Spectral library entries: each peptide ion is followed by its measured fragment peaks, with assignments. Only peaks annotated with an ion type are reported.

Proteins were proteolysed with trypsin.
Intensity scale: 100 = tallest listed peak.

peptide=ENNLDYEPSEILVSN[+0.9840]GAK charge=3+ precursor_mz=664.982
(147.113 30) "y1"
(157.097 14) "int. PS-CO"
(167.081 25) "int. PS-H2O"
(185.092 13) "int. PS"
(226.082 11) "b2-H2O"
(244.094 11) "b2"
(275.172 57) "y3"
(296.125 45) "int. EPS-H2O"
(314.135 25) "int. EPS"
(340.126 31) "b3-H2O"
(358.134 24) "b3"
(390.197 48) "y4"
(427.219 22) "int. PSEI"
(453.213 13) "b4-H2O"
(459.220 12) "y5-H2O"
(477.231 100) "y5"
(558.293 10) "y11++"
(568.235 15) "b5-H2O"
(576.300 95) "y6"
(586.250 12) "b5"
(689.381 89) "y7"
(802.472 20) "y8"
(861.333 14) "b7-NH3"
(878.351 29) "b7"
Reliability: high, 99%

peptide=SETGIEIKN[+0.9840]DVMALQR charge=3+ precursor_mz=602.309
(143.118 60) "int. GI-CO"
(171.113 30) "int. GI"
(189.087 100) "a2"
(217.082 80) "b2"
(242.186 8) "int. IK"
(272.160 15) "int. TGI"
(300.156 16) "int. GIE"
(303.177 14) "y2"
(401.202 27) "int. ETGI"
(416.261 8) "y3"
(487.296 64) "y4"
(618.341 62) "y5"
(717.407 24) "y6"
(832.427 26) "y7"
(947.465 91) "y8"
(1075.557 32) "y9"
(1188.623 13) "y10"
Reliability: high, 99%

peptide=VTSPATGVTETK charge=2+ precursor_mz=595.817
(129.102 8) "y1-H2O"
(141.102 20) "int. PA-CO"
(147.113 13) "y1"
(157.097 29) "int. GV"
(169.097 28) "int. PA"
(173.129 76) "a2"
(183.113 83) "b2-H2O"
(185.092 26) "int. SP"
(201.123 42) "b2"
(238.118 36) "int. SPA-H2O"
(248.161 44) "y2"
(256.129 15) "int. SPA"
(270.145 71) "b3-H2O"
(357.178 7) "int. TSPA"
(359.192 9) "y3-H2O"
(426.234 7) "int. PATGV"
(443.238 36) "y9-H2O++"
(452.243 100) "y9++"
(478.251 39) "y4"
(486.753 41) "y10-H2O++"
(495.759 30) "y10++"
(577.318 7) "y5"
(634.341 48) "y6"
(735.388 91) "y7"
(806.426 54) "y8"
(885.468 7) "y9-H2O"
(903.479 90) "y9"
(972.498 7) "y10-H2O"
(990.511 71) "y10"
(1091.559 12) "y11"
Reliability: high, 99%